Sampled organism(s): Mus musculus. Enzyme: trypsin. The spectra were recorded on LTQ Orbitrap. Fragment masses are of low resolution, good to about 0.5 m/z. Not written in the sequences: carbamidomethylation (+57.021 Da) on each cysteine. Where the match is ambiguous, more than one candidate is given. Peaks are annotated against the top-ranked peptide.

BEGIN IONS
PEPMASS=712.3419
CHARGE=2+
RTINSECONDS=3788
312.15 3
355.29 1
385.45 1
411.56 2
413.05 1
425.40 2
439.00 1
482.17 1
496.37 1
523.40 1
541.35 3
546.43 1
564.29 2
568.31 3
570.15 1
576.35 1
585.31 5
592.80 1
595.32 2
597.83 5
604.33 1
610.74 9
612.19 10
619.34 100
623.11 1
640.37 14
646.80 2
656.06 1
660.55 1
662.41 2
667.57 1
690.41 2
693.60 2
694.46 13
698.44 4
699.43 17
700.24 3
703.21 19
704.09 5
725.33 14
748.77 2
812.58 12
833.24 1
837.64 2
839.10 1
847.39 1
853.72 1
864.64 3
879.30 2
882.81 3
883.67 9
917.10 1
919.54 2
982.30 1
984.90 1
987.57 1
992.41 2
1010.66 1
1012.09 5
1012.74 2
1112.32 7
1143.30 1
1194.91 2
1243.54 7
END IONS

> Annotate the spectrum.
| m/z | ion |
|---|---|
| 312.15 | y(2) |
| 541.35 | b(5) |
| 568.31 | y(4)-NH3 |
| 585.31 | y(4) |
| 610.74 | y(10)-H2O²⁺ or y(10)-NH3²⁺ |
| 612.19 | b(6) |
| 619.34 | y(10)²⁺ |
| 699.43 | y(5) |
| 700.24 | y(5) 13C |
| 703.21 | prec-H2O²⁺ |
| 725.33 | b(7) |
| 812.58 | y(6) |
| 883.67 | y(7) |
| 1012.74 | y(8) |
| 1112.32 | b(10) |
| 1243.54 | b(11) |

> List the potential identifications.
1) ADPQEAINCLMR(+6) (99%)

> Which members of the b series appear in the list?
b5, b6, b7, b10 and b11.

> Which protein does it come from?
Alpha-soluble NSF attachment protein (Napa, Q9DB05), residues 95 to 106.